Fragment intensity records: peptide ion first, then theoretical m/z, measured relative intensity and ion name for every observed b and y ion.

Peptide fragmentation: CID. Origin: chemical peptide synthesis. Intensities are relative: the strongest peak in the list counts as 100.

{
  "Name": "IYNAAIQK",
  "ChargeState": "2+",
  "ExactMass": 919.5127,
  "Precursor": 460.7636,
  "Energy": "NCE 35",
  "mz_values": [147.113,275.171,277.155,388.255,391.198,404.222,530.330,533.272,644.373,646.356,774.414,807.436],
  "intensity_values": [4.0,5.0,32.0,5.0,8.0,3.0,13.0,3.0,100.0,5.0,6.0,12.0],
  "ion": ["y1","y2","b2","y3","b3","y7++","y5","b5","y6","b6","b7","y7"]
}

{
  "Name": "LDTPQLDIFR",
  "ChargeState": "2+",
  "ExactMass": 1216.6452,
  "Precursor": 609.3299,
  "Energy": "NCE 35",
  "mz_values": [175.119,229.118,322.187,330.166,332.195,396.224,427.219,435.271,444.751,495.274,550.298,552.788,555.277,663.382,668.361,783.388,791.441,888.494,896.472,989.541,1043.541,1104.568],
  "intensity_values": [2.0,12.0,18.0,21.0,1.0,2.0,3.0,19.0,100.0,87.0,26.0,15.0,14.0,17.0,9.0,8.0,12.0,81.0,10.0,20.0,8.0,4.0],
  "ion": ["y1","b2","y2","b3","y5++","y6++","b4","y3","y7++","y8++","y4","y9++","b5","y5","b6","b7","y6","y7","b8","y8","b9","y9"]
}

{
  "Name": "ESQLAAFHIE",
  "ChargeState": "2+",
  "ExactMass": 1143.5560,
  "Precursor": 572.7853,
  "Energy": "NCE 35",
  "mz_values": [217.082,261.145,308.658,345.140,398.203,442.717,458.225,464.748,499.259,508.264,529.262,545.272,600.299,616.309,687.346,747.367,800.430,884.426,928.489,997.510],
  "intensity_values": [2.0,6.0,10.0,6.0,31.0,3.0,12.0,12.0,11.0,3.0,18.0,66.0,11.0,100.0,62.0,9.0,25.0,7.0,3.0,4.0],
  "ion": ["b2","y2","y5++","b3","y3","b8++","b4","y8++","b9++","y9++","b5","y4","b6","y5","y6","b7","y7","b8","y8","b9"]
}

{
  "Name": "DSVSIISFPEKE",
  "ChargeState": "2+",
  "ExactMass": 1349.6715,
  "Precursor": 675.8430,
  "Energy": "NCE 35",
  "mz_values": [276.155,302.135,389.167,405.198,481.763,502.251,525.279,574.814,602.316,615.335,618.330,649.319,702.367,736.351,849.435,946.488,962.519,1049.551,1075.531,1148.620,1203.626],
  "intensity_values": [9.0,3.0,5.0,2.0,2.0,100.0,2.0,9.0,7.0,26.0,3.0,45.0,21.0,64.0,87.0,2.0,13.0,29.0,8.0,3.0,8.0],
  "ion": ["y2","b3","b4","y3","y8++","y4","y9++","y10++","b11++","b6","y11++","y5","b7","y6","y7","b9","y8","y9","b10","y10","b11"]
}

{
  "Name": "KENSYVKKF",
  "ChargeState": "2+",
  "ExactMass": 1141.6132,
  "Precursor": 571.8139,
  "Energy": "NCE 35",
  "mz_values": [258.145,294.181,372.188,422.276,443.245,459.220,489.274,507.766,521.345,622.283,684.408,721.352,771.440,849.446,885.483,977.541,1014.525],
  "intensity_values": [2.0,25.0,2.0,13.0,2.0,3.0,100.0,11.0,5.0,6.0,3.0,36.0,3.0,77.0,12.0,3.0,18.0],
  "ion": ["b2","y2","b3","y3","y7++","b4","b8++","y8++","y4","b5","y5","b6","y6","b7","y7","b8","y8"]
}

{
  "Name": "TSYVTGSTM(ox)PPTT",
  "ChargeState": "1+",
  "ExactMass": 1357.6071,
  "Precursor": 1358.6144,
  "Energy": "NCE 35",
  "mz_values": [415.219,562.254,609.288,663.302,696.320,750.334,797.368,807.355,908.403,944.403,1007.471,1041.456,1170.535,1239.556],
  "intensity_values": [41.2,10.3,2.1,6.2,2.1,4.1,2.1,12.4,100.0,68.0,5.2,3.1,6.2,20.6],
  "ion": ["y4","y5","b6","y6","b7","y7","b8","y8","y9","b9","y10","b10","y11","b12"]
}

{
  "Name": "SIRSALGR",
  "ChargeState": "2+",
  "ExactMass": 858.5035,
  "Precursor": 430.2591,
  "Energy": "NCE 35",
  "mz_values": [175.119,201.123,232.140,330.201,343.203,345.224,357.224,386.743,416.262,444.257,503.294,515.294,628.378,659.395,685.399],
  "intensity_values": [27.0,14.0,12.0,17.0,2.0,19.0,33.0,8.0,23.0,5.0,100.0,16.0,55.0,2.0,58.0],
  "ion": ["y1","b2","y2","y6++","b7++","y3","b3","y7++","y4","b4","y5","b5","b6","y6","b7"]
}

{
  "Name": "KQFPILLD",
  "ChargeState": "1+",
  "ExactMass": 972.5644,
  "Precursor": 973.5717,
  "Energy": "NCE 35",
  "mz_values": [404.229,570.350,614.366,717.418,727.450,840.534,845.477],
  "intensity_values": [5.0,29.0,11.0,30.0,34.0,100.0,7.0],
  "ion": ["b3","y5","b5","y6","b6","b7","y7"]
}